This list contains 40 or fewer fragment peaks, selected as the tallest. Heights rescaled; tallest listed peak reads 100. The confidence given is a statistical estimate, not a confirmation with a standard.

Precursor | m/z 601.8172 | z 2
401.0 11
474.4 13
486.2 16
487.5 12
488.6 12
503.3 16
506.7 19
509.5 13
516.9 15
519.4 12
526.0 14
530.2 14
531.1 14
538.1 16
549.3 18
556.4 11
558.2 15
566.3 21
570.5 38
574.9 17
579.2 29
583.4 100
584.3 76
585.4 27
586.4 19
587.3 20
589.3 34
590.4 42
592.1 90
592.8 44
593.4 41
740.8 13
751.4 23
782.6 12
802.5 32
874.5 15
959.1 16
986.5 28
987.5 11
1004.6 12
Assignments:
y5-17 486.2
y5 503.3
b5 530.2
parent-18(2+) 592.8
y8 802.5
y10 986.5
y10 13C 987.5
Best match: TDLAEAVGADLK
Chance of being right: 0.90
Lower-ranked matches: none in contention
Precursor error: +0.7 ppm
Intensity explained: 16%
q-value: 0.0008
Protein's organism: Ceratopteris richardii
Precursor neutral mass: 1201.620 Da

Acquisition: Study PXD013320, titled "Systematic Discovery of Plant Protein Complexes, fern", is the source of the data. This one is from Ceratopteris richardii. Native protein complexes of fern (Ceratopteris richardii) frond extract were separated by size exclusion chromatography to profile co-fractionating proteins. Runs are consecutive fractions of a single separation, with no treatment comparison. Experimental condition: run type: fraction series; material: frond extract; extract: native extract, size exclusion chromatography. The proteins were cleaved with trypsin. The mass spectrometer used for acquisition was Orbitrap Fusion. The fragment scans are low resolution (about ±0.5 m/z).